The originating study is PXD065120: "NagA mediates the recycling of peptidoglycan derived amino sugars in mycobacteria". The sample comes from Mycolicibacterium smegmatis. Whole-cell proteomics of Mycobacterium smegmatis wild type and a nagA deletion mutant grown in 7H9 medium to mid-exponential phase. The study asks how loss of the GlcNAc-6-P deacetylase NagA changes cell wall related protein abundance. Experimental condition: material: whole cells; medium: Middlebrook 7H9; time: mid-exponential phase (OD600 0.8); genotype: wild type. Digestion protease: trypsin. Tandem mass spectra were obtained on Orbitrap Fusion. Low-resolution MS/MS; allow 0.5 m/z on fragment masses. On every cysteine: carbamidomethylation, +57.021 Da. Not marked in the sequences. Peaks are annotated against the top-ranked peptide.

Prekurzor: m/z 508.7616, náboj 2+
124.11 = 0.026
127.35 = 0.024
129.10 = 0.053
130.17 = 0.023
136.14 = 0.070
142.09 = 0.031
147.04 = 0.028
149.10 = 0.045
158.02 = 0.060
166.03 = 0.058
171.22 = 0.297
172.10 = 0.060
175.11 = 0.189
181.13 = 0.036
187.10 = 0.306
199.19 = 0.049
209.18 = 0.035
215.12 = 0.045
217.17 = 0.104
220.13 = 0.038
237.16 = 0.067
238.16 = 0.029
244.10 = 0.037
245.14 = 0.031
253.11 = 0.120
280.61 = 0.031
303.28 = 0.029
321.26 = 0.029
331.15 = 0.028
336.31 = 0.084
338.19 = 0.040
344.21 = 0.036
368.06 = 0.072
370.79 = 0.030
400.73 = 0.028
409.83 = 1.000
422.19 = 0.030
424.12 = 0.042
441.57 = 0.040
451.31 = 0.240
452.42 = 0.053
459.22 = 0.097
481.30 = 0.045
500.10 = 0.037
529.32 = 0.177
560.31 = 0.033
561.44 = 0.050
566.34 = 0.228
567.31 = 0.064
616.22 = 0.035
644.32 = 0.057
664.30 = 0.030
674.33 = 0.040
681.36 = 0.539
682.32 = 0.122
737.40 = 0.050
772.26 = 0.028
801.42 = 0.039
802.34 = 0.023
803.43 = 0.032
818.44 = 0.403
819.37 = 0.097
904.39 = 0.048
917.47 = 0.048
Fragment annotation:
| m/z | ion |
|---|---|
| 175.11 | y1 +R |
| 338.19 | y2 +Y |
| 681.36 | y5 +DDL |
| 818.44 | y6 +H |
| 409.83 | y6++ |
| 917.47 | y7 +V |
| 459.22 | y7++ |
| 199.19 | b2 +VV |
| 336.31 | b3 +H |
| 321.26 | y2-NH3 |
| 664.30 | y5-NH3 |
| 801.42 | y6-NH3 |
| 181.13 | b2-H2O |
| 171.22 | a2 |
| 217.17 | b4-H2O++ or y3-H2O++ |
| 451.31 | y3 or b4 |
| 566.34 | y4 or b5 |
| 136.14 | Imm-Y |
| 682.32 | y5 isotope |
| 802.34 | y6-NH3 isotope |
| 819.37 | y6 isotope |
Assignment: VVHDDLYR
Estimated confidence: near certain
Chemical formula: C45H69N13O14
Mass error: -0.0 ppm
Matched intensity: 63%
Protein: Sulfurtransferase (MSMEG_3238, A0QXB3)
Species: Mycolicibacterium smegmatis